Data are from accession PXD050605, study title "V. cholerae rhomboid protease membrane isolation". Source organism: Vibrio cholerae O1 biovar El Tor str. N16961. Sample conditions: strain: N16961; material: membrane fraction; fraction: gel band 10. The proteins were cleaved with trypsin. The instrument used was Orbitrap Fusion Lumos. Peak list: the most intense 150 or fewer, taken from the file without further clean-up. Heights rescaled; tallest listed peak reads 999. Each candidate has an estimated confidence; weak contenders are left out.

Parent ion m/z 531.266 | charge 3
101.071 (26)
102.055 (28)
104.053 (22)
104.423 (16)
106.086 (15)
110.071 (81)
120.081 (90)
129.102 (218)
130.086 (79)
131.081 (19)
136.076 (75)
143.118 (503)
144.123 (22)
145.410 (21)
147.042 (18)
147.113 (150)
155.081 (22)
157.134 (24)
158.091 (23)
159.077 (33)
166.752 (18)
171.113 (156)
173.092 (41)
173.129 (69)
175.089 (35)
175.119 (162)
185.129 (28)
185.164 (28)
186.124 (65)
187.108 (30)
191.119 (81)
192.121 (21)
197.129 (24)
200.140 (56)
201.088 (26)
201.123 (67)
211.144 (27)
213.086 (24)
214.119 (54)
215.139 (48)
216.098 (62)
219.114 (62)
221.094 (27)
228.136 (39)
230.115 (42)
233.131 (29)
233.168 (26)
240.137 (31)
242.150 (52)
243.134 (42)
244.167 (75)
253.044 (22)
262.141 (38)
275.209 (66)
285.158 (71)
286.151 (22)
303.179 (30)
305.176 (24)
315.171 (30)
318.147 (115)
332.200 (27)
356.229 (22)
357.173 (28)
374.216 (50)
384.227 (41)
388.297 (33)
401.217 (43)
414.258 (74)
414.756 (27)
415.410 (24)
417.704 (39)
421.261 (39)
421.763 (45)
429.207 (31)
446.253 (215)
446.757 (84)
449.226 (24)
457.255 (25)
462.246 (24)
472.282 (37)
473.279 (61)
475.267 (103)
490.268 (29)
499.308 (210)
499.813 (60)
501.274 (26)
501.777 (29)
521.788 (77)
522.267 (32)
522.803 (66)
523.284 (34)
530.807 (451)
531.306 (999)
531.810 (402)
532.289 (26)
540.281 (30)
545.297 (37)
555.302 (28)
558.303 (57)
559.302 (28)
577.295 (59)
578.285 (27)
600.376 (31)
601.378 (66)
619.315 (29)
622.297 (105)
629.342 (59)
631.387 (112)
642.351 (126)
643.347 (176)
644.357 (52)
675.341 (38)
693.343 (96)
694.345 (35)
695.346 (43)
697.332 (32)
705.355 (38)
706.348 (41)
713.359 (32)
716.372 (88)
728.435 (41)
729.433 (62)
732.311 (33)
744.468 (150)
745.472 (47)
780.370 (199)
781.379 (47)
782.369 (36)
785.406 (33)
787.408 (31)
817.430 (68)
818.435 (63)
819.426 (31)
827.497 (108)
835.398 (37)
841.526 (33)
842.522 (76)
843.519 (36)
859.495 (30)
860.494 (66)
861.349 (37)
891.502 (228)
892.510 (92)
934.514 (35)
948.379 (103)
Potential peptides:
1. AVNVNTNVSAM[Oxidation]TAQR 99%
Modified residues: oxidation on M11; Calculated mass: 1590.7784 Da; Matched intensity: 20%; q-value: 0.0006; Source protein: Flagellin C (flaC, P0C6C5); Protein's organism: Vibrio cholerae; Measured neutral mass: 1590.776 Da; Order not fixed by the main ion series: A1-V2, N5-N7
Marked peaks:
- 101.071: imm Q
- 104.053: imm M
- 143.118: a2
- 144.123: a2 isotope
- 158.091: y1-NH3
- 171.113: b2
- 175.119: y1
- 285.158: b3
- 286.151: y2-NH3
- 303.179: y2
- 356.229: a4
- 374.216: y3
- 384.227: b4
- 457.255: y4-H2O
- 475.267: y4
- 558.303: y5-CH4SO
- 559.302: y5-CH4SO isotope
- 622.297: y5
- 629.342: y6-CH4SO
- 693.343: y6
- 694.345: y6 isotope
- 695.346: b7-H2O
- 713.359: b7
- 716.372: y7-CH4SO
- 780.370: y7
- 781.379: y7 isotope